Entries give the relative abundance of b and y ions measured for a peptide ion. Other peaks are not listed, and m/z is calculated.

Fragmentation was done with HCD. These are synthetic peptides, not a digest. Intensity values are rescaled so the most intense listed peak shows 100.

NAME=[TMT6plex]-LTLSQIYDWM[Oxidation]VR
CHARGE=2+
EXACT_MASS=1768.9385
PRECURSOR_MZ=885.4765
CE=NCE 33
Product m/z	I(rel)	assignment
175.119	54	y(1)
274.187	14	y(2)
343.254	100	b(1)
421.223	3	y(3)
444.302	57	b(2)
557.386	38	b(3)
607.302	78	y(4)
644.418	26	b(4)
722.329	6	y(5)
772.477	48	b(5)
998.476	5	y(7)
1048.624	14	b(7)
1126.535	2	y(8)
1163.651	95	b(8)
1213.567	8	y(9)
1326.651	3	y(10)
1349.730	6	b(9)
1427.699	9	y(11)

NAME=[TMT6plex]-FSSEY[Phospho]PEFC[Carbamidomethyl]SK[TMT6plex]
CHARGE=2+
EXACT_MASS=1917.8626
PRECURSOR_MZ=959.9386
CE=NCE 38
Product m/z	I(rel)	assignment
376.276	63	y(1)
377.239	88	b(1)
463.308	56	y(2)
464.271	53	b(2)
551.303	32	b(3)
623.338	48	y(3)
680.345	100	b(4)
770.407	47	y(4)
899.449	9	y(5)
923.375	41	b(5)
996.502	98	y(6)
1149.470	10	b(7)
1239.532	11	y(7)
1296.539	5	b(8)
1455.606	6	y(9)
1542.639	5	y(10)

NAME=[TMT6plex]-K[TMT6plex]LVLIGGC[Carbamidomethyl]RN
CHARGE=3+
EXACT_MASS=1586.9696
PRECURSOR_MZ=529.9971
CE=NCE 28
Product m/z	I(rel)	assignment
133.061	11	y(1)
294.218	30	b(1)²⁺
350.760	31	b(2)²⁺
400.294	100	b(3)²⁺
456.836	64	b(4)²⁺
506.214	6	y(4)
513.378	54	b(5)²⁺
541.889	15	b(6)²⁺
563.235	30	y(5)
570.399	13	b(7)²⁺
587.428	6	b(1)
650.415	7	b(8)²⁺
676.320	21	y(6)
789.404	31	y(7)
888.472	7	y(8)
1001.556	4	y(9)

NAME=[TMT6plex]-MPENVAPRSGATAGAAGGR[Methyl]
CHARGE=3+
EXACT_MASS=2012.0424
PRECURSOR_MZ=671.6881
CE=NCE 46
Product m/z	I(rel)	assignment
189.135	40	y(1)
223.130	2	y(5)²⁺
246.156	6	y(2)
303.178	9	y(3)
361.211	100	b(1)
374.215	11	y(4)
445.252	5	y(5)
458.263	4	b(2)
502.273	15	y(6)
562.808	1	b(8)²⁺
571.805	4	y(13)²⁺
573.310	18	y(7)
587.306	35	b(3)
607.323	3	y(14)²⁺
656.858	1	y(15)²⁺
670.353	2	b(11)²⁺
674.358	8	y(8)
701.349	58	b(4)
713.879	4	y(16)²⁺
720.877	2	b(12)²⁺
745.395	4	y(9)
756.396	2	b(13)²⁺
784.906	3	b(14)²⁺
800.417	11	b(5)
802.417	13	y(10)
820.425	10	b(15)²⁺
826.927	2	y(18)²⁺
871.455	9	b(6)
889.449	21	y(11)
968.507	2	b(7)

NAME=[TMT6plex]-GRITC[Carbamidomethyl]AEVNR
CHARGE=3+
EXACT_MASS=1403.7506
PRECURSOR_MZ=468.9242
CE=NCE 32
Product m/z	I(rel)	assignment
175.119	50	y(1)
222.150	19	b(2)²⁺
388.230	25	y(3)
409.231	12	b(5)²⁺
444.750	19	b(6)²⁺
509.271	100	b(7)²⁺
517.273	31	y(4)
558.805	31	b(8)²⁺
588.310	56	y(5)
615.827	50	b(9)²⁺
748.341	31	y(6)
849.388	19	y(7)
962.472	12	y(8)
1017.535	12	b(7)

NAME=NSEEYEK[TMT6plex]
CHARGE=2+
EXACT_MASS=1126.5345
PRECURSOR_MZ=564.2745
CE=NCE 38
Product m/z	I(rel)	assignment
202.082	48	b(2)
331.125	28	b(3)
376.276	99	y(1)
460.167	9	b(4)
505.318	100	y(2)
668.382	99	y(3)
797.424	53	y(4)
926.467	13	y(5)